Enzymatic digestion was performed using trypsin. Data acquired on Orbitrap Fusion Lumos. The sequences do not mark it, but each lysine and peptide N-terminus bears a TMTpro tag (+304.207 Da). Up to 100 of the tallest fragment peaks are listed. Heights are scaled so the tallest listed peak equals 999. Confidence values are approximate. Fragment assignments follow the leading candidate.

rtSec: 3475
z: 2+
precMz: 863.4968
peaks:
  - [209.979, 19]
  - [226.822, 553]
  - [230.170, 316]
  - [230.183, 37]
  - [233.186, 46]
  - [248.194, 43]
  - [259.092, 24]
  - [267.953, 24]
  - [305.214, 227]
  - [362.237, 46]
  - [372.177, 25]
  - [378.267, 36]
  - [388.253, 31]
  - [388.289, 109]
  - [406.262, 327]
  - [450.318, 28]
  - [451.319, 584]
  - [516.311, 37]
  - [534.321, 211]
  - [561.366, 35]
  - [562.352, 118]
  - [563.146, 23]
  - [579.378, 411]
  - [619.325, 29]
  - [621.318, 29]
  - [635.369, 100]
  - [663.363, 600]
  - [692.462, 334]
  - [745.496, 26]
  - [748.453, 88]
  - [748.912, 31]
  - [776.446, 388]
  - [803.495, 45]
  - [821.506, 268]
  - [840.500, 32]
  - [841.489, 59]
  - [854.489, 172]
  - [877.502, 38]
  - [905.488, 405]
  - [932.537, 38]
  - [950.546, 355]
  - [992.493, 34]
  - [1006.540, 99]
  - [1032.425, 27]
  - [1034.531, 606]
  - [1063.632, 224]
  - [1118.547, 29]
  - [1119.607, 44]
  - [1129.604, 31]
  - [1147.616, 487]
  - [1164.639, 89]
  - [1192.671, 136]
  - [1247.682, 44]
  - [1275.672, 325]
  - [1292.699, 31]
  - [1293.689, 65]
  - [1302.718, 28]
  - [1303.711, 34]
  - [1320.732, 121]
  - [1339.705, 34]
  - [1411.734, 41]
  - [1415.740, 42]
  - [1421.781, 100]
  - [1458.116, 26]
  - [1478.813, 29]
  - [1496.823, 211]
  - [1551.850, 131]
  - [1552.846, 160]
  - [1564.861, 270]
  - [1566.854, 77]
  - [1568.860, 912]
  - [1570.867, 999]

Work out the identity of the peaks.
{"y1 +K": 451.32, "y2 +Q": 579.38, "y3 +L": 692.46, "y4 +E": 821.51, "y5 +E": 950.55, "y6 +I": 1063.63, "y7 +Q[Deamidated]": 1192.67, "y8 +Q": 1320.73, "b1 +T": 406.26, "b2 +Q": 534.32, "b3 +Q[Deamidated]": 663.36, "b4 +I": 776.45, "b5 +E": 905.49, "b6 +E": 1034.53, "b7 +L": 1147.62, "b8 +Q": 1275.67, "y2-H2O": 561.37, "y2-NH3": 562.35, "y4-H2O": 803.50, "y5-H2O": 932.54, "y8-H2O": 1302.72, "y8-NH3": 1303.71, "b2-H2O": 516.31, "b7-H2O": 1129.60, "a1": 378.27, "a3": 635.37, "a4": 748.45, "a6": 1006.54, "a8": 1247.68, "p-H2O^2": 854.49, "internal-EE": 259.09, "internal-Q[Deamidated]IE": 372.18, "whole tag": 305.21}

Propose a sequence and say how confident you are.
TQQ[Deamidated]IEELQK
Estimated confidence: very high, 99%

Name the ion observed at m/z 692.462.
That peak, m/z 692.462, is y3: the last 3 residues (LQK), charge 1+.